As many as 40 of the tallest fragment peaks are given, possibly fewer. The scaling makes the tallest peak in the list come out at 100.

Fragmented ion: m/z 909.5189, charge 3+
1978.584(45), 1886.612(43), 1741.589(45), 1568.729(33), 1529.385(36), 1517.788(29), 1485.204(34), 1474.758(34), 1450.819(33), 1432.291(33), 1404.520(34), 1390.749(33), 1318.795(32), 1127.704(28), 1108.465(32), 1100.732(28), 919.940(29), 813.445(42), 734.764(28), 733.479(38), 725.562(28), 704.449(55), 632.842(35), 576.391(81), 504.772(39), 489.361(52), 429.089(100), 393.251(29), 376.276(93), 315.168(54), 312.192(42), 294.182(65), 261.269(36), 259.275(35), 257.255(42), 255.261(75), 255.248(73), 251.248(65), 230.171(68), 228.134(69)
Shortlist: {"VQSLNLSAPLTVLPTVTC(cam)QQSIK(tmt)": "90%"}
Modified residues: carbamidomethylation on C18 and a TMT 6/10/11-plex tag on K23
Elemental formula: C117[13C]4H209N30[15N]O37S
Calculated mass: 2725.5251 Da
Error: +3.6 ppm
Intensity explained: 36%
Bond coverage: 8 of 22
Protein: Cystathionine beta-synthase (A0A3Q2D3F5)
Order not shown by the fragments: V1-Q2, L4-A8, P9-L13, P14-Q19
Assigned peaks: 228.134 b2; 230.171 whole tag; 294.182 PLT-H2O internal; 312.192 PLT internal; 315.168 b3; 376.276 y1; 489.361 y2; 576.391 y3; 704.449 y4; 813.445 b8; 1390.749 y10

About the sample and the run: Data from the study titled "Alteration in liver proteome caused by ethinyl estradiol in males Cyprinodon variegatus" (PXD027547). The sample was taken from Cyprinodon variegatus. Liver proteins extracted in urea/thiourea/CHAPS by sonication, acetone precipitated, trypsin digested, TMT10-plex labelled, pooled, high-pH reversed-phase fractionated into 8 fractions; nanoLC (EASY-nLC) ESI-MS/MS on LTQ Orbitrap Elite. Sample details: run type: fraction series; material: liver; sex: male; TMT mix: 5 ethinyl estradiol 100 ng/L pools and 5 solvent control (DMSO) pools; time: 7 days exposure. The protease used was trypsin. Instrument for these spectra: LTQ Orbitrap Elite.